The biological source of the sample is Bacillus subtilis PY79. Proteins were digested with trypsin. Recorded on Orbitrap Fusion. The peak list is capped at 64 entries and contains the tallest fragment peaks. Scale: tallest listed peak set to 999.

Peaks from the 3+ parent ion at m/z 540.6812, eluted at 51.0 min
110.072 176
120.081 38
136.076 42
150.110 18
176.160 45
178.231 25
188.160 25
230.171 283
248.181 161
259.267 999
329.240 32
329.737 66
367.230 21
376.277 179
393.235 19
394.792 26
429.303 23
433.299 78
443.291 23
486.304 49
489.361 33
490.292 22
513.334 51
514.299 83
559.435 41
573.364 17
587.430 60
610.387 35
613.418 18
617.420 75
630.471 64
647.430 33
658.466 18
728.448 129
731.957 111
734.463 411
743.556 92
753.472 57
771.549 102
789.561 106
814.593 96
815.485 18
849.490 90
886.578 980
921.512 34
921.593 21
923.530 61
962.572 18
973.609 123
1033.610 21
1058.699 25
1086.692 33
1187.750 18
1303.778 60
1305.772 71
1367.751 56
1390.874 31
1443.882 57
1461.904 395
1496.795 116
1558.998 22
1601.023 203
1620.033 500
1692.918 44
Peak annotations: y1 (376.277); y2 (433.299); y4 (647.430); y5 (734.463); y6 (849.490); y7 (962.572); y8 (1033.610); b1 (587.430); b2 (658.466); b2^2 (329.737); b3 (771.549); b4 (886.578); b5 (973.609); b6 (1086.692); b7 (1187.750); a1 (559.435); a2 (630.471); a3 (743.556); a6 (1058.699); precursor (1620.033); whole tag (230.171)
Peptide call: (+229.16)-K(+229.16)ALN(+0.98)SLTGK(+229.16)
Confidence in the match: 0.99
Modified residues: a TMT 6/10/11-plex tag on the N-terminus, a TMT 6/10/11-plex tag on K1, deamidation on N4 and a TMT 6/10/11-plex tag on K9
Molecular formula: C64[13C]12H133N14[15N]3O20
Theoretical neutral mass: 1619.0226 Da
From protein: Small ribosomal subunit protein uS3 (rpsC, P21465)
Location: 88-96
Species: Bacillus subtilis
Order not shown by the fragments: none